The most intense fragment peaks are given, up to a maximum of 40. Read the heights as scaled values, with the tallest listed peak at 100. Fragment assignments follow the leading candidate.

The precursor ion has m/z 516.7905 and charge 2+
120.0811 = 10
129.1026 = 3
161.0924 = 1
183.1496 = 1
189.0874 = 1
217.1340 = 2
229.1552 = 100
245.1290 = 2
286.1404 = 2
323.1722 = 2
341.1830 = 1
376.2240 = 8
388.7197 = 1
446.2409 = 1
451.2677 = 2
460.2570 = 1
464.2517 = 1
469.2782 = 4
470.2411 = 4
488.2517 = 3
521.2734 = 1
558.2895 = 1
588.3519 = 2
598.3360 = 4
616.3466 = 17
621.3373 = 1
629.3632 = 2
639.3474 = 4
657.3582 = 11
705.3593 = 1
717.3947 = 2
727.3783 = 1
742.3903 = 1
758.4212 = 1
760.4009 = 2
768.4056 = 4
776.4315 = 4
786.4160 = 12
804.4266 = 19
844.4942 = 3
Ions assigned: imm F at 120.0811, a2 at 161.0924, b2 at 189.0874, int. FP-CO at 217.1340, y2 at 229.1552, int. FP at 245.1290, int. GPSV at 341.1830, y3 at 376.2240, b6 at 558.2895, a7 at 629.3632, b7-H2O at 639.3474, b7 at 657.3582, a8 at 776.4315, b8-H2O at 786.4160, b8 at 804.4266, y8 at 844.4942
Peptide candidates:
1. STKGPSVFPL 85%
Mods: none; Explained intensity: 74%; Backbone bonds with an ion: 4 of 9; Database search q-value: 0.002; Neutral mass: 1031.566 Da; Specificity: one end was not made by the enzyme; Order not shown by the fragments: S1-T2, K3-S6, P9-L10

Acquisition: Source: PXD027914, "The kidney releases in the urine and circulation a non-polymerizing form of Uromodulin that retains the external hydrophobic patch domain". The sample was prepared from Homo sapiens. Sample details: method: Orbitrap Fusion Lumos, chymotrypsin digest, EThcD. The protease used was chymotrypsin. Ion dissociation was performed by HCD.